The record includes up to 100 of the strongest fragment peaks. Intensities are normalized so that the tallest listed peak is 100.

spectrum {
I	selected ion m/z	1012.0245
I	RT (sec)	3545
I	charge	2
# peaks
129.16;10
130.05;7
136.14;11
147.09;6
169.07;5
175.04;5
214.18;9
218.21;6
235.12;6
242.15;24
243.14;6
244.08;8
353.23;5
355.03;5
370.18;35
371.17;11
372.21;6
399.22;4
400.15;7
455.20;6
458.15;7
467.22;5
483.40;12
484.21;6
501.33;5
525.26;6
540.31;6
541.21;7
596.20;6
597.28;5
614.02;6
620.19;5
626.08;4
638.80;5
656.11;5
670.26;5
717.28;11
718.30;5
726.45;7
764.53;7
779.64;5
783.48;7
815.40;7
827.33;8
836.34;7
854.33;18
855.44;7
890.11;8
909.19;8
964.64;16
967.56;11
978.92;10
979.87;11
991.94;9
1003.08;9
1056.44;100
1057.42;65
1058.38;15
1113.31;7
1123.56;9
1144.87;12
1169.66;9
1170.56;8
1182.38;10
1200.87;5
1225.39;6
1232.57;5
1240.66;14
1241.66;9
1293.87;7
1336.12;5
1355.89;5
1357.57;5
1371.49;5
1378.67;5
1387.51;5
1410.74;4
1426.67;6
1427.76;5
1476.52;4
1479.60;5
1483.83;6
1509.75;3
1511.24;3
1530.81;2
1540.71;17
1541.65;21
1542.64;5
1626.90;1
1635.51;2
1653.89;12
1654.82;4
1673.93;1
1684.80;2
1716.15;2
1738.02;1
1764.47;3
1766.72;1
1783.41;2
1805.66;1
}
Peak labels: 717.28 [y6]; 1056.44 [y9 +PLE]; 1169.66 [y10 +I]; 1240.66 [y11 +A]; 1426.67 [y13 +GE]; 1483.83 [y14 +G]; 1540.71 [y15 +G]; 1653.89 [y16 +L]; 242.15 [b2 +LQ]; 370.18 [b3 +Q]; 483.40 [b4 +L]; 540.31 [b5 +G]; 783.48 [b8 +GGE]; 854.33 [b9 +A]; 967.56 [b10 +I]; 353.23 [b3-NH3]; 836.34 [b9-H2O]; 214.18 [a2]; 1003.08 [precursor-H2O 2+]; 371.17 [b3 isotope]; 718.30 [y6 isotope]; 855.44 [b9 isotope]; 1057.42 [y9 isotope]; 1170.56 [y10 isotope]; 1241.66 [y11 isotope]; 1427.76 [y13 isotope]; 1654.82 [y16 isotope]
Potential peptides:
1) LQQLGGGEAIPLEGREENI (98%)
Mods: none; Monoisotopic mass: 2022.0382 Da; Bond coverage: 9 of 18; Cleavage: one end was not made by the enzyme; Residues whose order the peaks leave open: L1-Q2, G7-E8, P11-E13, G14-I19

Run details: The digest was prepared with trypsin. These are HCD spectra acquired on Orbitrap Fusion. Fragments were measured at unit resolution, so match them within 0.5 m/z.